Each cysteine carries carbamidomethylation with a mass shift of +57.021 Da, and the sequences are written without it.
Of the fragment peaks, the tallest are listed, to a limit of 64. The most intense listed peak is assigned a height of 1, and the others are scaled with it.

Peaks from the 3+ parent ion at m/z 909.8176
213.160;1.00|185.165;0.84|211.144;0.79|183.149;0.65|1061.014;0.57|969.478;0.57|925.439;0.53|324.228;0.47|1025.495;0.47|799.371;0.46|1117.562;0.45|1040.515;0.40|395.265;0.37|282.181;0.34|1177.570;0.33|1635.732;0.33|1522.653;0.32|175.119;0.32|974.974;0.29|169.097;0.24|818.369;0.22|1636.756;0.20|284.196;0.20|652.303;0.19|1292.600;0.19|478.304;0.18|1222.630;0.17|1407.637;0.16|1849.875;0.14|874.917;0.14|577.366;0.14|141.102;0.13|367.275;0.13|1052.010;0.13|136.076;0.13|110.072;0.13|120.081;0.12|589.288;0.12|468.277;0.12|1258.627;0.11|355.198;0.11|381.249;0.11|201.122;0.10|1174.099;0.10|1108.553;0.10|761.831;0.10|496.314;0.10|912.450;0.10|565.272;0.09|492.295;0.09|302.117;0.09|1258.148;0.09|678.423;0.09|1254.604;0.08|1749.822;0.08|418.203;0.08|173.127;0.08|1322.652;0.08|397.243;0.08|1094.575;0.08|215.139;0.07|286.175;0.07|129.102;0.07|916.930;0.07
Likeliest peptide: LVAPLLATVTILDDDHAGIFSFQDR (0.99)
Mods: none
Chemical formula: C124H195N31O38
Calculated monoisotopic mass: 2726.4279 Da
Error: +1.1 ppm
Intensity explained: 88%
Bonds covered: 22 of 24
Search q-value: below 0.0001
Neutral mass: 2726.431 Da
Stretches of unproven order: L1-V2, Q23-D24
Labelled peaks: 110.072 imm. H, 120.081 imm. F, 141.102 int. AP-CO, 169.097 int. AP, 173.127 int. TV-CO, 175.119 y1, 183.149 int. PL-CO, 185.165 a2, 201.122 int. TV, 211.144 int. PL, 213.160 b2, 215.139 int. TI, 282.181 int. APL, 284.196 b3, 286.175 int. LAT, 324.228 int. PLL, 381.249 b4, 395.265 int. APLL, 418.203 y3, 496.314 int. PLLAT, 565.272 y4, 589.288 y10^2, 652.303 y5, 761.831 y13^2, 799.371 y6, 818.369 y14^2, 874.917 y15^2, 912.450 y7, 916.930 y16-NH3^2, 925.439 y16^2, 969.478 y8, 974.974 y17^2, 1025.495 y18^2, 1040.515 y9, 1052.010 y19-H2O^2, 1061.014 y19^2, 1108.553 y20-H2O^2, 1117.562 y20^2, 1174.099 y21^2, 1177.570 y10, 1222.630 y22^2, 1258.148 y23^2, 1292.600 y11, 1407.637 y12, 1522.653 y13, 1635.732 y14, 1849.875 y16

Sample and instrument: Species of origin: Mus musculus. Experimental condition: genotype: wild type; material: forebrain; extract: integral membrane fraction (carbonate-extracted); time: adult. The protease used was trypsin.